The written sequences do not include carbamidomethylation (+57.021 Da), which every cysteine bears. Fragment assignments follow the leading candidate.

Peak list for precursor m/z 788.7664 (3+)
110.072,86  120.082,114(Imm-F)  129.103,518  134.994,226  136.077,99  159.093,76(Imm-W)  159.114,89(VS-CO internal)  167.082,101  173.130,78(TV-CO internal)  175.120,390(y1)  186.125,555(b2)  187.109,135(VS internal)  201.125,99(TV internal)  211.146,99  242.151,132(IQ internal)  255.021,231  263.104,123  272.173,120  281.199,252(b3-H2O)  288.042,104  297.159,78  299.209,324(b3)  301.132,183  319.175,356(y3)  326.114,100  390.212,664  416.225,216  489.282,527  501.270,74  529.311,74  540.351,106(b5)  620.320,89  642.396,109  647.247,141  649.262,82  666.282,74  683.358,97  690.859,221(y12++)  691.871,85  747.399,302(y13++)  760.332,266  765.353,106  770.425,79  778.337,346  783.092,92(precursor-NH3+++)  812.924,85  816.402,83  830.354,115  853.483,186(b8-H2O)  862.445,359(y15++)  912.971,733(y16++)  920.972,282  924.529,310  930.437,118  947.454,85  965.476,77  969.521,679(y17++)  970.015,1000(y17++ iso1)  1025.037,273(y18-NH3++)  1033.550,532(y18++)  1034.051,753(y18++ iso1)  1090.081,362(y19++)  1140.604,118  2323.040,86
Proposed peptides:
  GKIQLTTELGFWTVSLRDGSR [90%]
PTMs: none
Formula: C105H170N30O32
Theoretical neutral mass: 2363.2597 Da
Cleavages seen: 9 of 20
Source protein: Ret finger protein-like 3 (RFPL3, O75679)
Taxon: Homo sapiens
Neutral mass: 2363.277 Da

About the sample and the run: Sampled organism(s): Homo sapiens. Digestion protease: trypsin. The technique used to fragment the peptides was HCD.